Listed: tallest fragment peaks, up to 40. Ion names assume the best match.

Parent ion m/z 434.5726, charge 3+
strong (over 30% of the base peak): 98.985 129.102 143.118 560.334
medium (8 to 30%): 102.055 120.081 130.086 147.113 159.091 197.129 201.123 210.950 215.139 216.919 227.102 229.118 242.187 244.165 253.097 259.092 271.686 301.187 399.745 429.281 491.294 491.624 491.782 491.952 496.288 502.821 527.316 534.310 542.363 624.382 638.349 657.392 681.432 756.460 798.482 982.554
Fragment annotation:
m/z 147.113: y1 +K
m/z 798.482: y7
m/z 399.745: y7^2+
m/z 129.102: y1-18
m/z 130.086: y1-17
m/z 143.118: a2
m/z 102.055: immonium E
m/z 159.091: immonium W
Likeliest peptide: GLWM[Oxidation]PLGREVK, probability 60%; another sequence or form, probability 40%
Neutral mass: 1300.696 Da
Apparently also in the isolation window: VEGEIKVPEVDIKGPK, 4+, precursor 435.00. Ions: b2 229.118, y2 244.165, y3 301.187, y4 429.281, y5 542.363, y6 657.392, y7 756.460, y9 982.554

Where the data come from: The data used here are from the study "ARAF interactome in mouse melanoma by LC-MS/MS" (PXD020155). organism=Mus musculus. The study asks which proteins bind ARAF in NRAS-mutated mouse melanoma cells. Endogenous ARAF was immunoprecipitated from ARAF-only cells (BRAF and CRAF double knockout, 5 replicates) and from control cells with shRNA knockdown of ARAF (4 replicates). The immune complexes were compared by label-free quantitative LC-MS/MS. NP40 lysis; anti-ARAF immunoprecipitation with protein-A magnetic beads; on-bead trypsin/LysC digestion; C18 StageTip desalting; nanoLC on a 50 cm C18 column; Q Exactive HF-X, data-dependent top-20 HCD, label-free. The protease used was trypsin. Acquired on Q Exactive HF-X with HCD.